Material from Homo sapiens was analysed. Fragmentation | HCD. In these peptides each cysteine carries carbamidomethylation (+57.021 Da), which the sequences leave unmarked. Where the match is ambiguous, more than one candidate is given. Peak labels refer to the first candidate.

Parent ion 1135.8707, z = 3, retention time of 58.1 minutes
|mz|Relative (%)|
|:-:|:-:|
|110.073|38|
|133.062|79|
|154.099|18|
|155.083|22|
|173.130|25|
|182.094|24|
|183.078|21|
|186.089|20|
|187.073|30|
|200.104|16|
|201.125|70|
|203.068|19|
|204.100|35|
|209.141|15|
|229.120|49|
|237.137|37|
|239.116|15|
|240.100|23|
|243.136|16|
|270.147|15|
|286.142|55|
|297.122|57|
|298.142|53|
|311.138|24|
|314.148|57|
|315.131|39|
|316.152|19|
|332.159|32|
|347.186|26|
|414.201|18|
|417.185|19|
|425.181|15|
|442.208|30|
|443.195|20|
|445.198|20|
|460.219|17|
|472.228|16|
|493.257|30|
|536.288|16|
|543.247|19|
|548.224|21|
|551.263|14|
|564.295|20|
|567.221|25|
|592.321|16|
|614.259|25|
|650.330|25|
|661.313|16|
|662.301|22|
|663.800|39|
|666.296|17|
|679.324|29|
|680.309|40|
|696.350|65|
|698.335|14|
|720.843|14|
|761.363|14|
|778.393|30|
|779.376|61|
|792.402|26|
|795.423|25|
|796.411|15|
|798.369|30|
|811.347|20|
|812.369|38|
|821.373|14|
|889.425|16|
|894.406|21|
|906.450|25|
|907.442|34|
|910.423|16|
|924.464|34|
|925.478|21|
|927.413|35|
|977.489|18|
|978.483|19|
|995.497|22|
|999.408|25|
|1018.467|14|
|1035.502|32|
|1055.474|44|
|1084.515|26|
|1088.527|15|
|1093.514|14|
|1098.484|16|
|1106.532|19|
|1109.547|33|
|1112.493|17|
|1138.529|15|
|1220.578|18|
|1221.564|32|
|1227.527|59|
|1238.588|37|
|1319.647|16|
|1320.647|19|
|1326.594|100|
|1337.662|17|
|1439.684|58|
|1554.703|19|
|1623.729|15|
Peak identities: b12 at 1326.59, y1 at 133.06, a2 at 201.13, y6 at 696.35, b11 at 1227.53, b13 at 1439.68, y3-H2O at 314.15, b3 at 286.14, internal IDS-H2O at 298.14, b2 at 229.12, b9 at 1055.47, b12^2 at 663.80, y3-NH3 at 315.13, Imm-H at 110.07, b15-H2O^2 at 812.37, internal VH at 237.14, y11 at 1238.59, y2 at 204.10, b8 at 927.41, y8 at 924.46, y8-NH3 at 907.44, y10 at 1109.55, y3 at 332.16, y11-NH3 at 1221.56, y2-NH3 at 187.07, y7-NH3 at 778.39, internal HVQQ at 493.26, y4-H2O at 442.21, b7 at 798.37, y6-NH3 at 679.32, b20^2 at 1084.52, b11^2 at 614.26, y7 at 795.42, y8-H2O at 906.45, y9 at 995.50, b5 at 548.22, internal DSIE at 445.20, y2-H2O at 186.09, y4-NH3 at 443.20, b14 at 1554.70, internal DS at 203.07, y12-NH3 at 1320.65, b4 at 417.19, internal IDS at 316.15, y9-NH3 at 978.48, y11-H2O at 1220.58, internal EANV at 414.20, y9-H2O at 977.49, y4 at 460.22, b10 at 1112.49, y12 at 1337.66, b6 at 661.31, y12-H2O at 1319.65, internal QA at 200.10, internal IE at 243.14, internal VH-CO at 209.14, b15-H2O at 1623.73, b15^2 at 821.37
Candidate: DLGMMIHEQGDVIDSIEANVENAEVHVQQAN
Chance of being right: 99%
Also possible: none found
Modifications: none
Error: +8.5 ppm
Explained intensity: 67%
Bond coverage: 25 of 30
Source protein: Syntaxin-7 (STX7, O15400)
Species: Homo sapiens
Precursor neutral mass: 3404.590 Da